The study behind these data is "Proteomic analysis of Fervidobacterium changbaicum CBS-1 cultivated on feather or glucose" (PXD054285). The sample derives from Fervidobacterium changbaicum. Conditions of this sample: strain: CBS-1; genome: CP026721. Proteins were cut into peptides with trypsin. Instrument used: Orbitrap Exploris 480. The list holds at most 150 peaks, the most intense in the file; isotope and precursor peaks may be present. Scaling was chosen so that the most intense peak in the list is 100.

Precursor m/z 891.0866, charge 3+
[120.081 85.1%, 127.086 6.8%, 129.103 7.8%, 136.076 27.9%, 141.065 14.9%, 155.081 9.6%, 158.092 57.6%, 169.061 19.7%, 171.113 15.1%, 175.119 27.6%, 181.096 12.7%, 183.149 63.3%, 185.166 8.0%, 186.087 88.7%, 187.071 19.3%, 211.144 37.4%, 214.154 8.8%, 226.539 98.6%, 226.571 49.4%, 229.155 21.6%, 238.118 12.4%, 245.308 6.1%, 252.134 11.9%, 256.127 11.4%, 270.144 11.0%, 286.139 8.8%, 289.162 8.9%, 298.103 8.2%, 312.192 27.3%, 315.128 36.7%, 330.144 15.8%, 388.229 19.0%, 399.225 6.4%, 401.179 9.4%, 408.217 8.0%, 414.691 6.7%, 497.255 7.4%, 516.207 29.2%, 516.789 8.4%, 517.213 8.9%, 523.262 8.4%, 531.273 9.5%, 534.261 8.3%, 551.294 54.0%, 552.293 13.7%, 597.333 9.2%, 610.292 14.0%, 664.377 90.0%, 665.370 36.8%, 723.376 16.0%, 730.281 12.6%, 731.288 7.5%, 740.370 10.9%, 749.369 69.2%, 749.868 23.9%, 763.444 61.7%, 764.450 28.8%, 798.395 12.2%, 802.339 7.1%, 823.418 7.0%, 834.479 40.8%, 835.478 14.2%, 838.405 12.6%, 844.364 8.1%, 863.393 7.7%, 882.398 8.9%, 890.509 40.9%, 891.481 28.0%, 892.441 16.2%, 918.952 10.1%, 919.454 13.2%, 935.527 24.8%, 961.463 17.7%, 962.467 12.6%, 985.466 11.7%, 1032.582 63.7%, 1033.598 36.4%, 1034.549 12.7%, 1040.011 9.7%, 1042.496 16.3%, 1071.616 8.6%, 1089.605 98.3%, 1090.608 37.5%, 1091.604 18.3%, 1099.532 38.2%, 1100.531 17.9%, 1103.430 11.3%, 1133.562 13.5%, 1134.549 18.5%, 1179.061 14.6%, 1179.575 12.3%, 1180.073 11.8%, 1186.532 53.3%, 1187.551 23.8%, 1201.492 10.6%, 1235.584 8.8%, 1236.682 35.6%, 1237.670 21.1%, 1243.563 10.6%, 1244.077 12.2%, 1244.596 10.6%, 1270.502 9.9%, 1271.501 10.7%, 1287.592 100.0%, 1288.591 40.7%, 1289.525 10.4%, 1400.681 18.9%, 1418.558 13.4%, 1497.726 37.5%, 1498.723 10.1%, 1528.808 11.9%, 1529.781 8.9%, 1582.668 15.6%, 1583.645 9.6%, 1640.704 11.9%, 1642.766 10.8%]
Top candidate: NAEYDIEGHDGSFFGPTAVLYVNR - near certain
Chemical formula: C120H171N31O39 | Theoretical neutral mass: 2670.2350 Da | Precursor error: +1.1 ppm | Explained intensity: 44% | Order taken from the database: N1-A2, Y4-D5, I6-E7, G8-F13
Ions assigned: 175.12 [y1], 289.16 [y2], 388.23 [y3], 551.29 [y4], 664.38 [y5], 763.44 [y6], 834.48 [y7], 935.53 [y8], 1032.58 [y9], 516.79 [y9^2], 1089.61 [y10], 1236.68 [y11], 918.95 [y17^2], 1040.01 [y19^2], 1179.06 [y21^2], 186.09 [b2], 315.13 [b3], 534.26 [y4-17], 169.06 [b2-17], 298.10 [b3-17], 1270.50 [b12-18], 1418.56 [b13-17], 158.09 [a2], 127.09 [GP-28 internal], 155.08 [GP internal], 171.11 [AV internal], 187.07 [EG internal], 238.12 [GPT-18 internal], 252.13 [PTA-18 internal], 256.13 [GPT internal], 270.14 [PTA internal], 120.08 [immonium F], 136.08 [immonium Y], 552.29 [y4 isotope], 764.45 [y6 isotope], 835.48 [y7 isotope], 919.45 [y17^2 isotope], 1090.61 [y10 isotope], 1091.60 [y10 2nd isotope], 1271.50 [b12-18 isotope]